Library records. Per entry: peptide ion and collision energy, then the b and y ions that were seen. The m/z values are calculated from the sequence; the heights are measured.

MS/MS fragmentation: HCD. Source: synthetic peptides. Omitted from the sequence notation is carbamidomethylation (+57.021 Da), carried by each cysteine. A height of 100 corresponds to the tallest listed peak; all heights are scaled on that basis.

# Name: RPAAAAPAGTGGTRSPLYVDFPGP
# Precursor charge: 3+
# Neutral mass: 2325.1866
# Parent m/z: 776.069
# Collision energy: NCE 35
| m/z | I(rel) | Ion |
| ---: | ---: | ---: |
| 116.071 | 18 | y1 |
| 173.092 | 29 | y2 |
| 270.145 | 57 | y3 |
| 382.214 | 1 | b9^2 |
| 417.213 | 3 | y4 |
| 467.272 | 3 | b5 |
| 538.310 | 7 | b6 |
| 618.334 | 6 | b14^2 |
| 624.325 | 1 | y11^2 |
| 661.850 | 2 | b15^2 |
| 703.359 | 1 | y13^2 |
| 706.399 | 1 | b8 |
| 763.421 | 1 | b9 |
| 766.918 | 8 | b17^2 |
| 848.450 | 11 | b18^2 |
| 897.984 | 4 | b19^2 |
| 921.490 | 1 | b11 |
| 955.498 | 100 | b20^2 |
| 1001.505 | 1 | y21^2 |
| 1029.032 | 6 | b21^2 |
| 1079.559 | 1 | b13 |
END

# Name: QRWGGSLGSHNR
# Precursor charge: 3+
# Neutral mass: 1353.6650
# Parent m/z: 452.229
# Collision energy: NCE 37
| m/z | I(rel) | Ion |
| ---: | ---: | ---: |
| 175.119 | 56 | y1 |
| 213.614 | 31 | y3^2 |
| 257.130 | 13 | y4^2 |
| 285.167 | 12 | b2 |
| 285.641 | 11 | y5^2 |
| 289.162 | 21 | y2 |
| 342.183 | 10 | y6^2 |
| 426.221 | 25 | y3 |
| 513.253 | 33 | y4 |
| 570.274 | 100 | y5 |
| 585.289 | 22 | b5 |
| 672.321 | 38 | b6 |
| 683.358 | 9 | y6 |
| 842.427 | 4 | b8 |
| 929.459 | 3 | b9 |
END

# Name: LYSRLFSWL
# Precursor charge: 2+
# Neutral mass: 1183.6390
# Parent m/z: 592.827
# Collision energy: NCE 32
| m/z | I(rel) | Ion |
| ---: | ---: | ---: |
| 132.102 | 62 | y1 |
| 277.155 | 10 | b2 |
| 318.181 | 21 | y2 |
| 405.213 | 6 | y3 |
| 520.288 | 12 | b4 |
| 633.372 | 11 | b5 |
| 780.440 | 33 | b6 |
| 821.467 | 6 | y6 |
| 867.472 | 79 | b7 |
| 908.499 | 100 | y7 |
| 1053.552 | 30 | b8 |
| 1071.562 | 35 | y8 |
END

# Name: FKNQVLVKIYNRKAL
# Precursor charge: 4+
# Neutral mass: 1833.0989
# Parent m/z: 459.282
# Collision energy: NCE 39
| m/z | I(rel) | Ion |
| ---: | ---: | ---: |
| 132.102 | 37 | y1 |
| 203.139 | 6 | y2 |
| 276.171 | 17 | b2 |
| 331.234 | 4 | y3 |
| 382.724 | 4 | y6^2 |
| 390.214 | 8 | b3 |
| 439.266 | 9 | y7^2 |
| 503.314 | 32 | y8^2 |
| 518.272 | 8 | b4 |
| 552.848 | 18 | y9^2 |
| 601.378 | 19 | y5 |
| 609.390 | 8 | y10^2 |
| 617.341 | 8 | b5 |
| 658.924 | 5 | y11^2 |
| 730.425 | 3 | b6 |
| 764.441 | 100 | y6 |
| 877.525 | 73 | y7 |
| 1005.620 | 29 | y8 |
| 1104.689 | 7 | y9 |
| 1217.773 | 4 | y10 |
END

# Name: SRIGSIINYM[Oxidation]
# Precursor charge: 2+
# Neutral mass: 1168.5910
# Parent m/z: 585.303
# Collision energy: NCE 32
| m/z | I(rel) | Ion |
| ---: | ---: | ---: |
| 166.053 | 81 | y1 |
| 244.140 | 5 | b2 |
| 329.117 | 66 | y2 |
| 357.224 | 2 | b3 |
| 364.227 | 2 | b7^2 |
| 414.246 | 3 | b4 |
| 421.248 | 2 | b8^2 |
| 443.159 | 10 | y3 |
| 501.278 | 12 | b5 |
| 502.780 | 4 | b9^2 |
| 556.244 | 2 | y4 |
| 614.362 | 53 | b6 |
| 727.446 | 57 | b7 |
| 841.489 | 100 | b8 |
| 1004.552 | 20 | b9 |
END